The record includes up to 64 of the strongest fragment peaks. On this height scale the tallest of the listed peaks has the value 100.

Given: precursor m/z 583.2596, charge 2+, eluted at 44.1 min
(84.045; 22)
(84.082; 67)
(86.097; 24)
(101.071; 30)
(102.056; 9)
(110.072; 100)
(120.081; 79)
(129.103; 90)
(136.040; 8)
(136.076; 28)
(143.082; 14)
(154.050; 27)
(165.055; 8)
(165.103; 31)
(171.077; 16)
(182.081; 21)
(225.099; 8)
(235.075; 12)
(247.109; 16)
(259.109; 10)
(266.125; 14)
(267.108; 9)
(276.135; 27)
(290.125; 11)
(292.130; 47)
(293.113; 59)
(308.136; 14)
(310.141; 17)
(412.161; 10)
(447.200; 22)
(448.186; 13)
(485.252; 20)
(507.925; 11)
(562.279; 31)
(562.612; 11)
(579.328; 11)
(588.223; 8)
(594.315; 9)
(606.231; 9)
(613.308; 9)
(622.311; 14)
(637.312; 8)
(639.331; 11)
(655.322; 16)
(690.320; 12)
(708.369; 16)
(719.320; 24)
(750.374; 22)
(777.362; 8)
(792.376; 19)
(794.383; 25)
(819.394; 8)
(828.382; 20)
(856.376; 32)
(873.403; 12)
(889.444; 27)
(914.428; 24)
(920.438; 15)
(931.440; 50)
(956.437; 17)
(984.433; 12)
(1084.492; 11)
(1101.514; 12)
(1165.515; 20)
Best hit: SM(ox)HSFLHQY
Reliability: very strong
Modifications: oxidation on M2; Formula: C52H72N14O15S; Monoisotopic mass: 1164.5022 Da; Error: +2.1 ppm; Explained intensity: 56%; Backbone bonds with an ion: 6 of 8; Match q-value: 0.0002; Protein: Cyclin-dependent kinase 17 (CDK17, Q00537); Precursor neutral mass: 1164.505 Da; Stretches of unproven order: S1-M2, S4-F5
Fragment assignments:
(84.045; 22) Q-NH3 immonium
(84.082; 67) unknown
(86.097; 24) L/I immonium
(101.071; 30) Q immonium
(102.056; 9) unknown
(110.072; 100) H immonium
(120.081; 79) F immonium
(129.103; 90) unknown
(136.040; 8) unknown
(136.076; 28) Y immonium
(143.082; 14) unknown
(154.050; 27) unknown
(165.055; 8) unknown
(165.103; 31) unknown
(171.077; 16) b2-CH4SO
(182.081; 21) y1
(225.099; 8) unknown
(235.075; 12) b2
(247.109; 16) unknown
(259.109; 10) unknown
(266.125; 14) unknown
(267.108; 9) unknown
(276.135; 27) unknown
(290.125; 11) unknown
(292.130; 47) y2-H2O
(293.113; 59) y2-NH3
(308.136; 14) b3-CH4SO
(310.141; 17) y2
(412.161; 10) unknown
(447.200; 22) y3
(448.186; 13) unknown
(485.252; 20) internal HSFL
(507.925; 11) unknown
(562.279; 31) unknown
(562.612; 11) unknown
(579.328; 11) unknown
(588.223; 8) b5-H2O
(594.315; 9) unknown
(606.231; 9) b5
(613.308; 9) unknown
(622.311; 14) unknown
(637.312; 8) unknown
(639.331; 11) unknown
(655.322; 16) b6-CH4SO
(690.320; 12) y5-NH3
(708.369; 16) unknown
(719.320; 24) b6
(750.374; 22) unknown
(777.362; 8) y6-NH3
(792.376; 19) b7-CH4SO
(794.383; 25) y6
(819.394; 8) unknown
(828.382; 20) a7
(856.376; 32) b7
(873.403; 12) unknown
(889.444; 27) unknown
(914.428; 24) unknown
(920.438; 15) b8-CH4SO
(931.440; 50) y7
(956.437; 17) a8
(984.433; 12) b8
(1084.492; 11) unknown
(1101.514; 12) unknown
(1165.515; 20) p

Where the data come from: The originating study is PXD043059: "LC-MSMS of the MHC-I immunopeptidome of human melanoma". Sample species: Homo sapiens. Experimental condition: extract: MHC class I immunoprecipitated peptides. Note that the peptides were measured with no protease digestion. Measurements were performed with orbitrap as the instrument.